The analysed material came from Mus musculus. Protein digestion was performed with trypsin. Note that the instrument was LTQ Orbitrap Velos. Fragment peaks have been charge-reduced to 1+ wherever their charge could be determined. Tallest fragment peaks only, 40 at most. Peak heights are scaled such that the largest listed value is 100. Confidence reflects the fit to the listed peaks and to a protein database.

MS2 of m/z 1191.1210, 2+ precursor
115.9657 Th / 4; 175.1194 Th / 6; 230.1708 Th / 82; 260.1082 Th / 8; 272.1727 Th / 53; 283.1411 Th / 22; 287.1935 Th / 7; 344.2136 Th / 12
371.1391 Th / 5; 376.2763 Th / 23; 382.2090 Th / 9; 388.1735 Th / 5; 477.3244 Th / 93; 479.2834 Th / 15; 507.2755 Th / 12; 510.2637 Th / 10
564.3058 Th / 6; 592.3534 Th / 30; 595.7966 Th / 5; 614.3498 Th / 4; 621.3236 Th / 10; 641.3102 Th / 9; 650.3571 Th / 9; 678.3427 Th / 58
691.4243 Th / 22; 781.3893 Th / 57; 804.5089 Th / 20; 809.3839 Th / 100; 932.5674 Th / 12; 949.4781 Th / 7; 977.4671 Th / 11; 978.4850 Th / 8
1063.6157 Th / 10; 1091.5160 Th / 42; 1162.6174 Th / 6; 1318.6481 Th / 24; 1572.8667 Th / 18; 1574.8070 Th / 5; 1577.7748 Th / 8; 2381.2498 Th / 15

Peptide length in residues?
19 residues long.

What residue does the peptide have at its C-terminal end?
Lysine, symbol K.

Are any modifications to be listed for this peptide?
Reportable modification: yes; a TMT 6/10/11-plex tag on the N-terminus and a TMT 6/10/11-plex tag on K19.

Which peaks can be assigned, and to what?
y1 +K(tmt) 376.2763
y2 +T 477.3244
y3 +D 592.3534
y4 +V 691.4243
y5 +L 804.5089
y6 +Q 932.5674
y7 +M 1063.6157
y12 1572.8667
b1 +(tmt)-G 287.1935
b2 +G 344.2136
b3 +Y 507.2755
b4 +G 564.3058
b5 +G 621.3236
b6 +G 678.3427
b7 +M 809.3839
b9 +PA 977.4671
b10 +N 1091.5160
b12 +VQ 1318.6481
a3 479.2834
a7 781.3893
a9 949.4781
prec 2381.2498
internal QM 260.1082
internal PAN 283.1411
internal PANV 382.2090
internal PANVQM 641.3102
intact tag 230.1708

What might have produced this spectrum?
(tmt)-GGYGGGMPANVQMQLVDTK(tmt) (prob. 0.99)

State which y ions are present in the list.
y1, y2, y3, y4, y5, y6, y7 and y12.